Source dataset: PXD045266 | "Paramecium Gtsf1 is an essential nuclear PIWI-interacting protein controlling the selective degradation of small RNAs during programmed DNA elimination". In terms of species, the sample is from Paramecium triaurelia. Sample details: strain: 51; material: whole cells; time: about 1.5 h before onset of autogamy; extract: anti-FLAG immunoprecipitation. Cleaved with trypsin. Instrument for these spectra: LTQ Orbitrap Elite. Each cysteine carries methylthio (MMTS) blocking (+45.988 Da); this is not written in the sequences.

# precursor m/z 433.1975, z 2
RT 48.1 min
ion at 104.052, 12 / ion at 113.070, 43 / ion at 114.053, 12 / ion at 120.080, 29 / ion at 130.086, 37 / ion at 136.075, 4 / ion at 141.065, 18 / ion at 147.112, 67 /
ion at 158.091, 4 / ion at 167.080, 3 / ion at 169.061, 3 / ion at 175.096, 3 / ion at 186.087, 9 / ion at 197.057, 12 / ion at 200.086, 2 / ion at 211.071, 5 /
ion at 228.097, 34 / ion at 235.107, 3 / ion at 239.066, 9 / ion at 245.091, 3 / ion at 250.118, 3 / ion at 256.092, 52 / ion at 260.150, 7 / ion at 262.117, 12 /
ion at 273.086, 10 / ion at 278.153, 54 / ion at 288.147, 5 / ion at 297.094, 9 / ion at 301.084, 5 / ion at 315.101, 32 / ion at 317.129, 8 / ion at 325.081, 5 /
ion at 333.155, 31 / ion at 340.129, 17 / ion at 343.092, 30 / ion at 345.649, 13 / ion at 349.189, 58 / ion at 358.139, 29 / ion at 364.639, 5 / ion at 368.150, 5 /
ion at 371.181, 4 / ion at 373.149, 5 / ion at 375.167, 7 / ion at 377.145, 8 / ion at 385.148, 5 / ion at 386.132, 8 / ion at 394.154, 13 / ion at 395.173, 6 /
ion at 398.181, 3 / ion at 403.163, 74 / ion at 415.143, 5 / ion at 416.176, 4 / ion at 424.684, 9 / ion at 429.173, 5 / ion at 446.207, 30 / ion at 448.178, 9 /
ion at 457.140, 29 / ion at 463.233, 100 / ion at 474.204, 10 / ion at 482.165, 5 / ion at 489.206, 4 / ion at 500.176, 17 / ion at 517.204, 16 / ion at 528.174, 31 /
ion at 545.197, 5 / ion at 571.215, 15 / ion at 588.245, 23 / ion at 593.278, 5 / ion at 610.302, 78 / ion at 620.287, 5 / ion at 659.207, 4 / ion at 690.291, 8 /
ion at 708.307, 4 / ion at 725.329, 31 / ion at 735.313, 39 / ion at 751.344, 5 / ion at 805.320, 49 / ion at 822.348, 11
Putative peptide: (+26.02)-NDFNAMK (favoured, 80%)
Peak identities: 147.112 y1 | 278.153 y2 | 349.189 y3 | 463.233 y4 | 610.302 y5 | 725.329 y6 | 141.065 b1 | 256.092 b2 | 403.163 b3 | 517.204 b4 | 588.245 b5 | 130.086 y1-17 | 446.207 y4-17 | 593.278 y5-17 | 708.307 y6-17 | 239.066 b2-17 | 385.148 b3-18 | 386.132 b3-17 | 500.176 b4-17 | 571.215 b5-17 | 113.070 a1 | 228.097 a2 | 375.167 a3 | 489.206 a4 | 424.684 precursor-17^2+ | 158.091 internal NA-28 | 186.087 internal NA | 262.117 internal FN | 317.129 internal NAM | 333.155 internal FNA | 377.145 internal DFN | 104.052 imm(M) | 120.080 imm(F)